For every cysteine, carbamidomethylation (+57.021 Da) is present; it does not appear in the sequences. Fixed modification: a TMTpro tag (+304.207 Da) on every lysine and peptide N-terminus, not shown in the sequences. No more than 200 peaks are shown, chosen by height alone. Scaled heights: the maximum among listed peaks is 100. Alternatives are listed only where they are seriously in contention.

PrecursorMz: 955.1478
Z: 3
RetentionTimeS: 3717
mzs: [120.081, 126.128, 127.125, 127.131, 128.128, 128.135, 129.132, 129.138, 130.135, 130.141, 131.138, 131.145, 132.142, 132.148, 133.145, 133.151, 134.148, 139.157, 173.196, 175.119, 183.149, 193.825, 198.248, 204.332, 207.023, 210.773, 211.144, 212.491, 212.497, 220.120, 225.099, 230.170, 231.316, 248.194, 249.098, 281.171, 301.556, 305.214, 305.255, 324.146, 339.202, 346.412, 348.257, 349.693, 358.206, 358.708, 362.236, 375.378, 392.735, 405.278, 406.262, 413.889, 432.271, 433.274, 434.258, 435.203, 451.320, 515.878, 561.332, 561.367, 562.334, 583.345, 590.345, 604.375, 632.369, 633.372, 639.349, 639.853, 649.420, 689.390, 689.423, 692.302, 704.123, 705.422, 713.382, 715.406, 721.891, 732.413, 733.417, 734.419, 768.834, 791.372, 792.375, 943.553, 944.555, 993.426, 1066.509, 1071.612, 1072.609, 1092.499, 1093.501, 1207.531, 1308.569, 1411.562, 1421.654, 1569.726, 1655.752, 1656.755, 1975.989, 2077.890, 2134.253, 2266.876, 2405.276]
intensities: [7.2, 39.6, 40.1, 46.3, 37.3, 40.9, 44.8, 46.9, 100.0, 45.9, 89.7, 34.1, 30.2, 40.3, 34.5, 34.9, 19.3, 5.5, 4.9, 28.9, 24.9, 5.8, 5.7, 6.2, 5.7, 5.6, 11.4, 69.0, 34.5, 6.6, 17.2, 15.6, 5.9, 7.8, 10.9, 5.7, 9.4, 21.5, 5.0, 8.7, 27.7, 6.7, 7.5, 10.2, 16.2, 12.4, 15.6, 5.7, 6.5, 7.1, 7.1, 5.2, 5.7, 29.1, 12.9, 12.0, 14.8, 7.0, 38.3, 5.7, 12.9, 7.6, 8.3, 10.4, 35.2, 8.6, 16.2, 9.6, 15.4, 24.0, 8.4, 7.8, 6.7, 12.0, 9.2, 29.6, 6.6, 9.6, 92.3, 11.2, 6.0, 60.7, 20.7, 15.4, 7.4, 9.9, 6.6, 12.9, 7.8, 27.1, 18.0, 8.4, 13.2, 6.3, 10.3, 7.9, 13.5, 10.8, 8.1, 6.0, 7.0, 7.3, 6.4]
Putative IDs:
1. GAQATPIQHSFLTDVSDVQEMER	99%
Modified residues: only the fixed ones | Formula: C116[13C]7H196N32[15N]2O42S | Cleavages seen: 17 of 22 | Observed mass: 2862.422 Da
Ion assignments:
  175.119 y1 +R
  435.203 y3 +ME
  692.302 y5 +QE
  791.372 y6 +V
  993.426 y8 +SD
  1092.499 y9 +V
  1207.531 y10 +D
  1308.569 y11 +T
  1421.654 y12 +L
  1655.752 y14 +SF
  362.236 b1 +G
  433.274 b2 +A
  561.332 b3 +Q
  632.369 b4 +A
  733.417 b5 +T
  943.553 b7 +PI
  1071.612 b8 +Q
  721.891 b11(2+) +HSF
  715.406 b5-18
  639.349 b10-18(2+)
  713.382 b11-17(2+)
  405.278 a2
  604.375 a4
  705.422 a5
  183.149 int(PI-28)
  211.144 int(PI)
  225.099 int(HS)
  339.202 int(PIQ)
  120.081 imm. F
  305.214 tag ion
  126.128 reporter
  127.125 reporter
  127.131 reporter
  128.128 reporter
  128.135 reporter
  129.132 reporter
  129.138 reporter
  130.135 reporter
  130.141 reporter
  131.138 reporter
  131.145 reporter
  132.142 reporter
  132.148 reporter
  133.145 reporter
  133.151 reporter
  134.148 reporter
  562.334 b3 13C
  633.372 b4 13C
  639.853 b10-18(2+) 13C
  734.419 b5 13C
  792.375 y6 13C
  944.555 b7 13C
  1072.609 b8 13C
  1093.501 y9 13C
  1656.755 y14 13C

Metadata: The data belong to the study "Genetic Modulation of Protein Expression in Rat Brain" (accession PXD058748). Material from Rattus norvegicus was analysed. The protease used was trypsin. Instrument and fragmentation method: Orbitrap Fusion, HCD.